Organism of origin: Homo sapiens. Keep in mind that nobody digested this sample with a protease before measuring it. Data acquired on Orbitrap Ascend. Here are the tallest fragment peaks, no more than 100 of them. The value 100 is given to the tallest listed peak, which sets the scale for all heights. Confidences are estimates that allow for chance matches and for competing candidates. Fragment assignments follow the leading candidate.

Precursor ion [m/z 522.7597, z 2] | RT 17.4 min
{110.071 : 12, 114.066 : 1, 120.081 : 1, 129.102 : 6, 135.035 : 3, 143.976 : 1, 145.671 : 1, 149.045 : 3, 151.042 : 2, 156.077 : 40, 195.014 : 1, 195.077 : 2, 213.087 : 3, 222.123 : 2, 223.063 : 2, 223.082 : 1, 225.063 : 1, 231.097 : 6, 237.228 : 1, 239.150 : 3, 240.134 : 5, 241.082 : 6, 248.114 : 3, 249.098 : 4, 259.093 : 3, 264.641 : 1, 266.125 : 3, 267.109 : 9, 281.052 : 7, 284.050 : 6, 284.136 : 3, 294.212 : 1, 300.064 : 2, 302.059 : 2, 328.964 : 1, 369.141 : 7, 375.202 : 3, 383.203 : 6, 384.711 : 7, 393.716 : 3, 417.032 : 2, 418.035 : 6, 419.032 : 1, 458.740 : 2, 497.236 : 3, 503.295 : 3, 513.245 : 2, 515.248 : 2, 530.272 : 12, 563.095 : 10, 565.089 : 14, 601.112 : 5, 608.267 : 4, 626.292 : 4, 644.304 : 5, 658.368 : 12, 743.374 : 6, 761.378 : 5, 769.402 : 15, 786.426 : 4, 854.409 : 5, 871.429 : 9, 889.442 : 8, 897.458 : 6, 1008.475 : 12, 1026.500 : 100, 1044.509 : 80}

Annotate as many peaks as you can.
156.077: y1, 284.136: y2, 383.203: y3, 530.272: y4, 658.368: y5, 786.426: y6, 393.716: y6^2+, 259.093: b2, 515.248: b4, 761.378: b6, 889.442: b7, 266.125: y2-18, 267.109: y2-17, 513.245: y4-17, 769.402: y6-17, 897.458: y7-18, 241.082: b2-18, 369.141: b3-18, 497.236: b4-18, 644.304: b5-18, 743.374: b6-18, 871.429: b7-18, 231.097: a2, 1044.509: precursor, 375.202: int(FVQ), 503.295: int(QKFV), 110.071: Imm-H, 120.081: Imm-F

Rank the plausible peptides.
EEQKFVQH
Match probability: 99%
Alternatives: none close

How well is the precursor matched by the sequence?
That is an error of +1.2 ppm, since the calculated m/z is 522.7591.

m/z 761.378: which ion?
The ion b6 gives the peak at m/z 761.378; it corresponds to the first 6 residues (EEQKFV), charge 1+.

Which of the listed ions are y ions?
y1, y2, y3, y4, y5 and y6.

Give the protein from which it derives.
Asialoglycoprotein receptor 1 (ASGR1, P07306), residues 196 to 203.